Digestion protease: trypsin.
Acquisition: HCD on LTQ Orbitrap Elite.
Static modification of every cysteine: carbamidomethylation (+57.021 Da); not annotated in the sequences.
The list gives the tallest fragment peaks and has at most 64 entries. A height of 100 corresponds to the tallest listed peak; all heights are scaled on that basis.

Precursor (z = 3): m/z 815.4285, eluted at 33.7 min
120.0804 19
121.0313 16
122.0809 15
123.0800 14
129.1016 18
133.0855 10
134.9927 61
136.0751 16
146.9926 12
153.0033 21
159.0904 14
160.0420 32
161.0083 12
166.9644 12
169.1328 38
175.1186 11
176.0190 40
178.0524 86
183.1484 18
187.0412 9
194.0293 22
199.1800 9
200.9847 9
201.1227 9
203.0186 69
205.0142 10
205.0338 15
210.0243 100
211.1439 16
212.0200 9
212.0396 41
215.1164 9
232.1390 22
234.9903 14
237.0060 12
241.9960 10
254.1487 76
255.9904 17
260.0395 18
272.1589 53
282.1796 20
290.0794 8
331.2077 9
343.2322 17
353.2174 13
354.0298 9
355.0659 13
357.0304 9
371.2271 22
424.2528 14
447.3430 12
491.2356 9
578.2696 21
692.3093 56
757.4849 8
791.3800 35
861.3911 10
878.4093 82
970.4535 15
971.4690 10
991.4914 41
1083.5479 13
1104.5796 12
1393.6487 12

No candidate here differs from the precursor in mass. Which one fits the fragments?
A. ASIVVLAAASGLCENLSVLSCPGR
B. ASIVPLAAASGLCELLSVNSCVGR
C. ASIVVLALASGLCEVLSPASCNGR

(B)

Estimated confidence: 0.99
Fragment ions:
m/z 175.1186: y1
m/z 215.1164: y2-NH3
m/z 232.1390: y2
m/z 254.1487: b3-H2O
m/z 272.1589: b3
m/z 282.1796: internal-PLA
m/z 331.2077: y3
m/z 343.2322: a4
m/z 353.2174: b4-H2O
m/z 371.2271: b4
m/z 424.2528: internal-PLAAA
m/z 491.2356: y4
m/z 578.2696: y5
m/z 692.3093: y6
m/z 791.3800: y7
m/z 861.3911: y8-NH3
m/z 878.4093: y8
m/z 991.4914: y9
m/z 1104.5796: y10
m/z 1393.6487: y12